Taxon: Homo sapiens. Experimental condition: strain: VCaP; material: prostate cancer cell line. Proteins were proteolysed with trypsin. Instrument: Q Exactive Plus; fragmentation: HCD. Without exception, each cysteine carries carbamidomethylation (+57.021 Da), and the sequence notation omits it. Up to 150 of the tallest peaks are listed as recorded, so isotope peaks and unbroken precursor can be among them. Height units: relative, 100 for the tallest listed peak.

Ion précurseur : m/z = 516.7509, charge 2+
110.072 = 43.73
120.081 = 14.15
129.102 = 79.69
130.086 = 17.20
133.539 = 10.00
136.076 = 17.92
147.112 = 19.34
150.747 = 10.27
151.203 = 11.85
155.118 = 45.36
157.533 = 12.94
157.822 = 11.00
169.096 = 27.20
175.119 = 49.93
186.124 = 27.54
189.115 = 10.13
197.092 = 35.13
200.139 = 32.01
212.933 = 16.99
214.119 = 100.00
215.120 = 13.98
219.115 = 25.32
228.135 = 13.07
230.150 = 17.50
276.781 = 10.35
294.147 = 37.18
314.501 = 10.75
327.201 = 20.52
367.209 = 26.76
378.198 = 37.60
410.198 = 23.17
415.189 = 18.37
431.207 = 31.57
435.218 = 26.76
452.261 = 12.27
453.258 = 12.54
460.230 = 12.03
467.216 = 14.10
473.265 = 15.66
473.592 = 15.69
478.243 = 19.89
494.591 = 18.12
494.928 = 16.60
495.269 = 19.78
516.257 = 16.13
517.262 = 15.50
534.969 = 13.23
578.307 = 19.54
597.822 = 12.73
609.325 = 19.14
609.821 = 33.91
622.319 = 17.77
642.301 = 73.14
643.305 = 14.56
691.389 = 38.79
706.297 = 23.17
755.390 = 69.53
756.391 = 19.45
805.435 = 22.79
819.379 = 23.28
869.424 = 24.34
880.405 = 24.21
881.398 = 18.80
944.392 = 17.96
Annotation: 110.072 (Imm-H), 129.102 (y1-H2O), 130.086 (y1-NH3), 147.112 (y1), 186.124 (a2), 197.092 (b2-NH3), 214.119 (b2), 215.120 (b2 M+1), 230.150 (y2-CH4SO), 294.147 (y2), 327.201 (b3), 367.209 (y3-CH4SO), 378.198 (y6-CH4SO²⁺), 410.198 (y6²⁺), 431.207 (y3), 435.218 (y7-CH4SO²⁺), 467.216 (y7²⁺), 495.269 (y4-CH4SO), 642.301 (y5-CH4SO), 643.305 (y5-CH4SO M+1), 706.297 (y5), 755.390 (y6-CH4SO), 756.391 (y6-CH4SO M+1), 819.379 (y6), 869.424 (y7-CH4SO)
Candidate: VNLM(ox)QHM(ox)K
Conf.: secure
Alternative assignments: none found
Mods: oxidation on M4 and oxidation on M7
Calculated mass: 1031.4892 Da
Error: -1.9 ppm
Share of listed intensity explained: 53%
Cleavages seen: 6 of 7
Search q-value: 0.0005
Protein match: Fanconi anemia group I protein (FANCI, Q9NVI1)
Position in protein: 1273-1280
Organism: Homo sapiens
Neutral mass: 1031.487 Da
Order taken from the database: M4-Q5